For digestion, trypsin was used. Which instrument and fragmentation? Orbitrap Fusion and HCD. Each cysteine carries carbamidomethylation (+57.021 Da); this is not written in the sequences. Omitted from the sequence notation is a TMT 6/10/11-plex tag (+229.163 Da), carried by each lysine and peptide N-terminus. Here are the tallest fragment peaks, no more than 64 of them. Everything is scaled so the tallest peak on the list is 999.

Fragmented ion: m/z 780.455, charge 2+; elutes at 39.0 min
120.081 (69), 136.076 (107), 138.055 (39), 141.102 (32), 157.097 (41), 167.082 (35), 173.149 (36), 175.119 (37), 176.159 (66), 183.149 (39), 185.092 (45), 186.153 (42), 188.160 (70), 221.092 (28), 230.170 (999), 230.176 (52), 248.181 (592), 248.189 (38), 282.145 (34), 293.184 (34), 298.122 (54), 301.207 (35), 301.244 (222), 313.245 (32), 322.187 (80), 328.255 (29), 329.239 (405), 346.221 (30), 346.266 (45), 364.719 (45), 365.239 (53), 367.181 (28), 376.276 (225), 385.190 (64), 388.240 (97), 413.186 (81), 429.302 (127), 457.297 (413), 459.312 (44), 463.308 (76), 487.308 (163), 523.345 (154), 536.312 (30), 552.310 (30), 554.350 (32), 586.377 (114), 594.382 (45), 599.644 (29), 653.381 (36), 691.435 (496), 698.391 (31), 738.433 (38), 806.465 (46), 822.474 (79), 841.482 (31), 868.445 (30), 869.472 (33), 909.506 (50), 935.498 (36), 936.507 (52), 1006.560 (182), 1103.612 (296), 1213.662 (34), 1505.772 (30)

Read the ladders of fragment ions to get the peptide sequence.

The precursor sits at m/z 780.455 with charge 2+, so the neutral mass is 1558.895 Da.

y series from the C-terminal end, starting value H2O + H+ (19.018):
y1 376.276: +357.258 = K(+229.16)
y2 523.345: +147.069 = F
y3 594.382: +71.037 = A
y4 691.435: +97.053 = P
y5 822.474: +131.039 = M
y6 909.506: +87.032 = S
y7 1006.560: +97.054 = P
y8 1103.612: +97.052 = P
How far from the last y ion to MH+? 456.29 = a gap that may be A + R, or L/I + N, or Q + V, after taking off the terminal +229.16 (this step gives no order)

In the b series, reading runs from the N-terminus and begins at a proton (1.007):
b1 329.239: +328.232 = V with the terminal +229.16
b2 457.297: +128.058 = Q
b3 554.350: +97.053 = P
b5 738.433: +184.083 = a gap that may be P + S (this step gives no order)
b6 869.472: +131.039 = M

Sequence matched: VQPPSMPAFK (theoretical mass 1558.895 Da).

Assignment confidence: very strong
Fragment assignments:
cleaved tag: 230.170
y4: 691.435
b2: 457.297
b1: 329.239
y8: 1103.612
y1: 376.276
a1: 301.244
y7: 1006.560
y2: 523.345
a2: 429.302
internal PPSM: 413.186
y5: 822.474
imm F: 120.081
y6: 909.506
y3: 594.382
internal PS: 185.092
internal PS-CO: 157.097
b5: 738.433
internal PS-H2O: 167.082
internal PPS: 282.145
y9-H2O: 1213.662
b6: 869.472
b3: 554.350
a6: 841.482
y8++: 552.310